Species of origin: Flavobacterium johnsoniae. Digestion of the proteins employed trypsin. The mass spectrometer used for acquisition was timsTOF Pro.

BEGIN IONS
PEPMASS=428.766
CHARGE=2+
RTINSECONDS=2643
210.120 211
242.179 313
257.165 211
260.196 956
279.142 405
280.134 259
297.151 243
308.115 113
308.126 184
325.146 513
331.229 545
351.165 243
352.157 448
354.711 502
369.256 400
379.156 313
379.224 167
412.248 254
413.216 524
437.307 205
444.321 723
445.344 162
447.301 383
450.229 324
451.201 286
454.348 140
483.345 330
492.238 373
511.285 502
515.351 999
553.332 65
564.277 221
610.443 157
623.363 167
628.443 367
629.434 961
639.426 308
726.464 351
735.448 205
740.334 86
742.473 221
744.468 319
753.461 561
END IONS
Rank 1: NNLALALK, near certain
PTMs: none
Calculated monoisotopic mass: 855.5178 Da
Bond coverage: 6 of 7
Measured neutral mass: 855.517 Da
Residues whose order the peaks leave open: L7-K8
Ion assignments: 515.35 y5, 260.20 y2, 444.32 y4, 331.23 y3, 413.22 b4, 325.15 b3-NH3, 628.44 y6, 742.47 y7